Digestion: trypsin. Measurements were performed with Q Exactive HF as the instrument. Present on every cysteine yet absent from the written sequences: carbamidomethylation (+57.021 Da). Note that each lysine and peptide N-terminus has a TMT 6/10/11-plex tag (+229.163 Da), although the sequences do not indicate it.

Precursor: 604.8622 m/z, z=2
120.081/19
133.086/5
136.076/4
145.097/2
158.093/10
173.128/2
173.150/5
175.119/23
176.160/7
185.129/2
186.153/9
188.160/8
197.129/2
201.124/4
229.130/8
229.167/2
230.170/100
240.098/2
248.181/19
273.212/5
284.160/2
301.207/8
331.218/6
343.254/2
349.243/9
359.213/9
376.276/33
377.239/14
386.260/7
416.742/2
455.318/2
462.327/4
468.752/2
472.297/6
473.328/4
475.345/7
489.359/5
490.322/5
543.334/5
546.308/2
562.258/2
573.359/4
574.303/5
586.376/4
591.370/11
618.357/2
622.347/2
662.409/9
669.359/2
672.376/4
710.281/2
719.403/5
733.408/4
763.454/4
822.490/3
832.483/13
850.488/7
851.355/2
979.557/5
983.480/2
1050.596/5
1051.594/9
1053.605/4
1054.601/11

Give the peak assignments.
y1 175.119; y6 618.357; y7 719.403; y8 832.483; b1 377.239; b2 490.322; b3 591.370; b4 662.409; b5 763.454; b6 850.488; y1-NH3 158.093; y2-NH3 229.130; b3-H2O 573.359; a1 349.243; a2 462.327; a6 822.490; Imm-F 120.081; tag ion 230.170

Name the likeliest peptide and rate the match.
FLTATSLAR
Assignment confidence: near certain, 99%

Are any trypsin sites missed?
None.

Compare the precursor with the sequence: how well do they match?
That is an error of -2.4 ppm, since the calculated m/z is 604.8637.

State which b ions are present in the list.
b1, b2, b3, b4, b5 and b6.

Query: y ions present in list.
y1, y6, y7 and y8.